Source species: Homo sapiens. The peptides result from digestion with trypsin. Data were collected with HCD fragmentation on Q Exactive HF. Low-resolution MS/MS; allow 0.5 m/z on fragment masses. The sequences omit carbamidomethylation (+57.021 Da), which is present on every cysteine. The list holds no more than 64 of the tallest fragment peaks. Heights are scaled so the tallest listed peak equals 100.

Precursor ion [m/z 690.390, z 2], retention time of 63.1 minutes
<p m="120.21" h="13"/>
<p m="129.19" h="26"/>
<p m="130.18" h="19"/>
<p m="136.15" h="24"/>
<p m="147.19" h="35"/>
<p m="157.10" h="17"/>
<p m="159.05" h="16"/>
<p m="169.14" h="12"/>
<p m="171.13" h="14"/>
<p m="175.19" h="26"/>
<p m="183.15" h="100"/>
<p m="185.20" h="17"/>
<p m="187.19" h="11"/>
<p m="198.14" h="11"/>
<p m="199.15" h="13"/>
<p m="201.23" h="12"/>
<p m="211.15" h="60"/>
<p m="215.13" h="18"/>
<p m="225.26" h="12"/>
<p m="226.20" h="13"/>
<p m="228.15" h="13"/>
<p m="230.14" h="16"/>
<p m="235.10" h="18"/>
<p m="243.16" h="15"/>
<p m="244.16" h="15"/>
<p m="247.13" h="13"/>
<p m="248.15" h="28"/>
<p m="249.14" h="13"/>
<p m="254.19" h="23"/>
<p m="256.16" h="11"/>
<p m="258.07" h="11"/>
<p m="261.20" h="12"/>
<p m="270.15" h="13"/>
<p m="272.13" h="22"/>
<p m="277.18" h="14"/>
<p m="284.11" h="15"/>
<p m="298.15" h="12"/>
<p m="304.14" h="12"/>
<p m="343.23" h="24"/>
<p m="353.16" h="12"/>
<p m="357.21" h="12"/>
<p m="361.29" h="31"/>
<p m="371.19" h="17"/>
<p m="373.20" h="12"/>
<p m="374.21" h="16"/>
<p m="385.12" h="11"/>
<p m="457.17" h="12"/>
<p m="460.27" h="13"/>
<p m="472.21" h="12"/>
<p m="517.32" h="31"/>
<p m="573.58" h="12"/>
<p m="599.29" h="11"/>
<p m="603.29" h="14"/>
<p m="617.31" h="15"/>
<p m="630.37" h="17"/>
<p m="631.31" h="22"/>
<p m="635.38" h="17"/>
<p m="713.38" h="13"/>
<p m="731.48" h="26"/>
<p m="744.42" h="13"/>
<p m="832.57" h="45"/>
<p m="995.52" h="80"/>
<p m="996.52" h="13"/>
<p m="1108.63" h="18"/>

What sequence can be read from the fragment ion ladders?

Precursor record: m/z 690.390 | charge 2+ | neutral mass 1378.765 Da.

Reading the y ions from the C-terminus, with water plus a proton (19.018) as the start:
y1 147.19: +128.17 = K/Q
y2 248.15: +100.96 = T
y3 361.29: +113.14 = L/I
y4 460.27: +98.98 = V
y5 517.32: +57.05 = G
y6 630.37: +113.05 = L/I
y7 731.48: +101.11 = T
y8 832.57: +101.09 = T
y9 995.52: +162.95 = Y
y10 1108.63: +113.11 = L/I
Gap from the last y ion to MH+: 271.14 = a gap consistent with D + R

b series, read from the N-terminus, starting from a proton (1.007):
b2 175.19: +174.18 = tentatively S + S
b3 272.13: +96.94 = P
b4 385.12: +112.99 = L/I

What the steps support is (174.18 Da)PLYTTLGVLT(K/Q); they leave the rest open. Leu and Ile weigh the same, so both are written L.

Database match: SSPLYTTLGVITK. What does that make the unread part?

- SS: calculated 174.064, observed 174.18
Calculated mass 1378.771 Da; observed 1378.765 Da.

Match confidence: secure
What each peak is: 129.19 [y1-H2O]; 136.15 [imm Y]; 147.19 [y1]; 157.10 [b2-H2O]; 175.19 [b2]; 230.14 [y2-H2O]; 248.15 [y2]; 254.19 [b3-H2O]; 272.13 [b3]; 343.23 [y3-H2O]; 357.21 [a4]; 361.29 [y3]; 385.12 [b4]; 460.27 [y4]; 517.32 [y5]; 630.37 [y6]; 631.31 [b6-H2O]; 731.48 [y7]; 832.57 [y8]; 995.52 [y9]; 996.52 [y9 isotope]; 1108.63 [y10]